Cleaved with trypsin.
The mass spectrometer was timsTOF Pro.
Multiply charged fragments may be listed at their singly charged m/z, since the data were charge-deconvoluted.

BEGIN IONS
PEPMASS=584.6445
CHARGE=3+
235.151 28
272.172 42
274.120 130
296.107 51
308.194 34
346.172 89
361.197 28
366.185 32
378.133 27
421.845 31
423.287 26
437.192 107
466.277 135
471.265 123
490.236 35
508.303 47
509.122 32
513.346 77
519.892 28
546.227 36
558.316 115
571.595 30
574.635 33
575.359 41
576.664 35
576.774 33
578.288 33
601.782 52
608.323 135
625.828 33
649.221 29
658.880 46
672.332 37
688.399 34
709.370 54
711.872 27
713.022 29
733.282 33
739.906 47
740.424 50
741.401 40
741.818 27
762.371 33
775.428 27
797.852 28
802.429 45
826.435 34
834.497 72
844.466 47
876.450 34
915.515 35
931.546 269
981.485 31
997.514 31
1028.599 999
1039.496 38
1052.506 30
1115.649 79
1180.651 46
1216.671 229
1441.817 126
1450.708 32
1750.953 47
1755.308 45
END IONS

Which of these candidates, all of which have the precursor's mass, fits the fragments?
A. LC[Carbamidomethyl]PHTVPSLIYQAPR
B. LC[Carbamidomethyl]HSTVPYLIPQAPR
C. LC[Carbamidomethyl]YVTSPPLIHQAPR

The answer is C. In terms of matched b and y ions, the counts are 4 for A, 4 for B and 13 for C.

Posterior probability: 99%
Marked peaks: y2 at 272.17, b2 at 274.12, int PPL at 308.19, b3 at 437.19, y8^2 at 466.28, y4 at 471.27, y10^2 at 558.32, y5 at 608.32, y13^2 at 739.91, y7 at 834.50, y8 at 931.55, y9 at 1028.60, y10 at 1115.65, y11 at 1216.67